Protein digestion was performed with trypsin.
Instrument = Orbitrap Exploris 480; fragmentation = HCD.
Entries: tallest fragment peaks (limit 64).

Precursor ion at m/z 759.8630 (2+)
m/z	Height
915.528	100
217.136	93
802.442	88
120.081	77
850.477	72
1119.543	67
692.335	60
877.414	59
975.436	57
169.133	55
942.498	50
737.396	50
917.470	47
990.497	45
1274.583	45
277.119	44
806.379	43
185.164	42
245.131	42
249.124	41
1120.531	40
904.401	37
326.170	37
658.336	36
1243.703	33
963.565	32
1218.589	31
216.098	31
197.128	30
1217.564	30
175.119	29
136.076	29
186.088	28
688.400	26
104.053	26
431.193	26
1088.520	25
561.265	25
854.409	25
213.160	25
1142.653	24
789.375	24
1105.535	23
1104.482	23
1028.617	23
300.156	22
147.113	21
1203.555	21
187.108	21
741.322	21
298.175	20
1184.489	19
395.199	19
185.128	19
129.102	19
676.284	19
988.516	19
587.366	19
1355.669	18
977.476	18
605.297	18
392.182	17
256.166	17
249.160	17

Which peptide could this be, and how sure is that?
MIADLADLDAGEER, very strong

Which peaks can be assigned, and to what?
104.053 → immonium M
175.119 → y1
217.136 → a2
245.131 → b2
300.156 → internal IAD
431.193 → b4
561.265 → y5
676.284 → y6
789.375 → y7
904.401 → y8
975.436 → y9
1088.520 → y10
1203.555 → y11
1274.583 → y12